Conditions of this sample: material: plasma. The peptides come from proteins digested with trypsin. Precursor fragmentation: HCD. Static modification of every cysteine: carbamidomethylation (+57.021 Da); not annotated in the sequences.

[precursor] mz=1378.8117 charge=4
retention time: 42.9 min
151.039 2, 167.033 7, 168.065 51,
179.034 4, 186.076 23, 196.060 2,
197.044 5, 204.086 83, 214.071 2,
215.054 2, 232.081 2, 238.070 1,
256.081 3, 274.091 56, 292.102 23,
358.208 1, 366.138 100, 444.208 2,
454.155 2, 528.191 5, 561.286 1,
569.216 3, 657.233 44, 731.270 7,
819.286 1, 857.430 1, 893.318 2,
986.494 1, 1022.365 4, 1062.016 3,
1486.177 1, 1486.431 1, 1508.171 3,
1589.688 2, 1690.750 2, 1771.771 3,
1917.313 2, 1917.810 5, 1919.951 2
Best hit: SVQEIQATFFYFTPNK with an N-glycan of about 3592 Da, composition not settled - 0.90
Precursor neutral mass: 5511.218 Da
Peak assignments:
* 168.07 = HexNAc-2H2O oxonium
* 186.08 = HexNAc-H2O oxonium
* 204.09 = HexNAc oxonium
* 274.09 = NeuAc-H2O oxonium
* 292.10 = NeuAc oxonium
* 358.21 = y_3
* 366.14 = HexHexNAc oxonium
* 444.21 = b_4
* 528.19 = Hex2HexNAc oxonium
* 657.23 = HexHexNAcNeuAc oxonium
* 857.43 = b_8
* 986.49 = b_9-H2O
* 1062.02 = Y1²⁺
* 1919.95 = Y0